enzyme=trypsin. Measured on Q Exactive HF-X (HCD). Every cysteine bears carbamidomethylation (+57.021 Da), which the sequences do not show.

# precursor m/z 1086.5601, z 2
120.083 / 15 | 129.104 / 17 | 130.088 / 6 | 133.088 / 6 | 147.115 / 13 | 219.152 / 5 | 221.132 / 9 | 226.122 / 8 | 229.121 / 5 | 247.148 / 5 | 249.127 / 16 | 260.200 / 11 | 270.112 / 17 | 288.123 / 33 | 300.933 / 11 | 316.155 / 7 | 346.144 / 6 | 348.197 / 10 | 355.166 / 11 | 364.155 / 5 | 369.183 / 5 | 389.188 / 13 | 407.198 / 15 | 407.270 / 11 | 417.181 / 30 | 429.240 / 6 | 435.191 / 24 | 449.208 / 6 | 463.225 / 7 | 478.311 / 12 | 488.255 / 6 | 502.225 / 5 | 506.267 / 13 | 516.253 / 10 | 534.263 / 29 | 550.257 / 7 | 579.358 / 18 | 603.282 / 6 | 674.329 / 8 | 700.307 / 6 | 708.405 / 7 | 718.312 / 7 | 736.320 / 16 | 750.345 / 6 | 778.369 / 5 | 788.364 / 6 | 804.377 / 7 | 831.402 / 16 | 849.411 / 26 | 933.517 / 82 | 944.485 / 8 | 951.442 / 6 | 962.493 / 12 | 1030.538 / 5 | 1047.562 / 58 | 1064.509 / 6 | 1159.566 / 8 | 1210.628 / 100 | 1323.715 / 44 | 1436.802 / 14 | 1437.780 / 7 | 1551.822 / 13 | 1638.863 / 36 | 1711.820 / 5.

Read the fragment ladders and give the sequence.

Precursor m/z = 1086.5601, charge = 2+, neutral mass = 2171.106 Da.

y series from the C-terminal end, starting value H2O + H+ (19.018):
y1 147.115: +128.097 = K
y2 260.200: +113.085 = L/I
y3 407.270: +147.070 = F
y4 478.311: +71.041 = A
y5 579.358: +101.047 = T
y6 708.405: +129.047 = E
y8 933.517: +225.112 = a gap that fits P + Q (order open)
y9 1047.562: +114.045 = N
y10 1210.628: +163.066 = Y
y11 1323.715: +113.087 = L/I
y12 1436.802: +113.087 = L/I
y13 1551.822: +115.020 = D
y14 1638.863: +87.041 = S
Last y ion to MH+: 533.25 = a gap, left open

b series, N-terminal residue first, counted from a proton (1.007):
b? 288.123: +287.116 = a gap that fits T + W (order open)
b? 435.191: +147.068 = F
b? 534.263: +99.072 = V
b? 736.320: +202.057 = a gap that fits D + S (order open)
b? 849.411: +113.091 = L/I
b? 962.493: +113.082 = L/I

These steps get as far as [gap 287.116]FVSDLLYN[gap 225.112]ETAFLK, leaving the gaps open. L stands for leucine or isoleucine, which have the same mass.

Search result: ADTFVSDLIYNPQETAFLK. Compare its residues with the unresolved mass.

ADT accounts for the 287.116 gap (calc. 287.112).
PQ accounts for the 225.112 gap (calc. 225.111).
The whole peptide comes to 2171.079 Da, against 2171.106 measured.

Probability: 0.99
Peak labels:
- imm. F, 120.083
- y1-H2O, 129.104
- y1-NH3, 130.088
- y1, 147.115
- int FV-CO, 219.152
- int TF-CO, 221.132
- int PQ, 226.122
- int DL, 229.121
- int FV, 247.148
- int TF, 249.127
- y2, 260.200
- b3-H2O, 270.112
- b3, 288.123
- int SDL, 316.155
- int DTF-H2O, 346.144
- int TFV, 348.197
- int PQE, 355.166
- int DTF, 364.155
- a4, 407.198
- y3, 407.270
- b4-H2O, 417.181
- int SDLI, 429.240
- b4, 435.191
- int FVSD, 449.208
- int DTFV, 463.225
- y4, 478.311
- int IYNP, 488.255
- a5, 506.267
- b5-H2O, 516.253
- b5, 534.263
- y5, 579.358
- b6-H2O, 603.282
- y6, 708.405
- b7-H2O, 718.312
- b7, 736.320
- b8-H2O, 831.402
- b8, 849.411
- y8, 933.517
- b9-H2O, 944.485
- b9, 962.493
- y9-NH3, 1030.538
- y9, 1047.562
- y10, 1210.628
- y11, 1323.715
- y12, 1436.802
- y13, 1551.822
- y14, 1638.863